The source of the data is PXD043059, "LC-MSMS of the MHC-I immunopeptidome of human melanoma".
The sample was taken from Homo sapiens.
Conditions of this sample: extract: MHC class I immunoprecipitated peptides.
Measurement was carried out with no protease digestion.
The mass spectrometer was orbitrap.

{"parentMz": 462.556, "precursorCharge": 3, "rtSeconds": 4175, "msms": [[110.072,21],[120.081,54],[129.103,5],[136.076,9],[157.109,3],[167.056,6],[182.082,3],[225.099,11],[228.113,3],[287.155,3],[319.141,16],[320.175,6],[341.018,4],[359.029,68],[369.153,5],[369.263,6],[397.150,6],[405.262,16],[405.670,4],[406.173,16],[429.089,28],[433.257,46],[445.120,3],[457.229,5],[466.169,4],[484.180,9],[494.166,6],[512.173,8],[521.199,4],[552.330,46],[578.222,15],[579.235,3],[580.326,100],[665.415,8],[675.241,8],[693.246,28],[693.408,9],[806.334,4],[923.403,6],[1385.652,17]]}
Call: RYLFLDGDSHY, secure, 99%
Modified residues: none
Elemental formula: C64H88N16O19
Theoretical neutral mass: 1384.6412 Da
Protein match: Zinc finger FYVE domain-containing protein 21 (ZFYVE21, Q9BQ24)
Protein positions: 145-155
Labelled peaks: immonium H = 110.07 | immonium F = 120.08 | immonium Y = 136.08 | y1 = 182.08 | int SH = 225.10 | y2 = 319.14 | b2 = 320.18 | int GDSH = 397.15 | a3 = 405.26 | y3 = 406.17 | b3 = 433.26 | y4 = 521.20 | a4 = 552.33 | y5 = 578.22 | b4 = 580.33 | a5 = 665.42 | y6-H2O = 675.24 | y6 = 693.25 | b5 = 693.41 | y7 = 806.33 | precursor = 1385.65